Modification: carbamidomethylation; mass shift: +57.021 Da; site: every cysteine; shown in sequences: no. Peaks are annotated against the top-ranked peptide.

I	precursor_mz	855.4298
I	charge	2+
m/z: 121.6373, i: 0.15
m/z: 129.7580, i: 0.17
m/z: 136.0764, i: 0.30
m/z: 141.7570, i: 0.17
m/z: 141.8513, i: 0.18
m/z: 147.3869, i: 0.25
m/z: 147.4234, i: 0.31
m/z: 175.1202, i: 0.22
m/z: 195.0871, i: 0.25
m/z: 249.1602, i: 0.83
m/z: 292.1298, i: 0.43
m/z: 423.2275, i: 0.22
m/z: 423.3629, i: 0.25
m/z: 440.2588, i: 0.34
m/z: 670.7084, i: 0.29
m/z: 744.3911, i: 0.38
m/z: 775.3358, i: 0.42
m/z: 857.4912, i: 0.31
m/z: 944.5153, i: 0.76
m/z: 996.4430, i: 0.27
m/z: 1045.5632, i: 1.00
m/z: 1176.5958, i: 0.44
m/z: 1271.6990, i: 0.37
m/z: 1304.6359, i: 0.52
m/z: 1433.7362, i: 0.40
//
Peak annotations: imm(Y) 136.0764, y1 175.1202, a2 249.1602, y6 744.3911, y7 857.4912, y8 944.5153, y9 1045.5632, y10 1176.5958
First choice: YLEQMTSLQEQLAR [good, 90%]
Modified residues: none
Formula: C73H120N20O25S
Monoisotopic mass: 1708.8454 Da
Intensity explained: 46%
Cleavages seen: 6 of 13
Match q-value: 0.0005
Organism: Trichoplusia ni
Order not shown by the fragments: Y1-Q4, Q9-A13

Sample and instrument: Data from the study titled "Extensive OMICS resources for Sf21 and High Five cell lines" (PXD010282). Organisms in this study: Spodoptera frugiperda and Trichoplusia ni. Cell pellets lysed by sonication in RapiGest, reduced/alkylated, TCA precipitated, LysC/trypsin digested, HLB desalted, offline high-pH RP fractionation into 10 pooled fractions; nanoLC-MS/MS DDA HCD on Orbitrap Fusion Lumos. Conditions of this sample: strain: High Five; material: cells; extract: tryptic peptides, high pH reversed-phase prefractionated; method: MaxQuant Andromeda peak list, HCD FTMS. The proteins had been digested by trypsin. The software merged each recognised isotope cluster into one peak at charge 1.